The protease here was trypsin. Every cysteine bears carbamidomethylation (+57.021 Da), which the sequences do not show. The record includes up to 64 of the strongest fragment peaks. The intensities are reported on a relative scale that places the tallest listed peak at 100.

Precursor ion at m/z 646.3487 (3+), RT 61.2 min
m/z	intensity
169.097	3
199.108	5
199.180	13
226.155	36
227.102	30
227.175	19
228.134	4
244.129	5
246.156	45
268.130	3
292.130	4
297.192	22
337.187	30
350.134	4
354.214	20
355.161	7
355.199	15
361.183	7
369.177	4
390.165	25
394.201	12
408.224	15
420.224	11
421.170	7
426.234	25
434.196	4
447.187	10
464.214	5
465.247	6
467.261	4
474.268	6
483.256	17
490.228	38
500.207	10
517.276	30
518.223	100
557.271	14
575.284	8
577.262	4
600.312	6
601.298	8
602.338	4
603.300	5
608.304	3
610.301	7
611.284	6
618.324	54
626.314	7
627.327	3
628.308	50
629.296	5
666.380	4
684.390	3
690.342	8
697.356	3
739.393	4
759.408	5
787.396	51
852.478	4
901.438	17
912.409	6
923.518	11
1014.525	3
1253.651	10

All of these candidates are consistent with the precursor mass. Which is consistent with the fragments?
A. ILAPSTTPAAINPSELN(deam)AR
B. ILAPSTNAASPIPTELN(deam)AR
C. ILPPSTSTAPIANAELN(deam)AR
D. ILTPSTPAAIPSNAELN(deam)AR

A - ILAPSTTPAAINPSELN(deam)AR. Count the b and y ions that match: 14 for A, 5 for B, 5 for C and 6 for D.

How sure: 99%
Fragment ions: 199.18 is a2+ | 227.18 is b2+ | 246.16 is y2+ | 361.18 is y3+ | 394.20 is y7++ | 467.26 is internal PAAIN | 474.27 is y4+ | 618.32 is y12-H2O++ | 627.33 is y12++ | 666.38 is b7-H2O+ | 684.39 is b7+ | 690.34 is y6+ | 787.40 is y7+ | 852.48 is b9+ | 901.44 is y8+ | 923.52 is b10+ | 1014.53 is y9+ | 1253.65 is y12+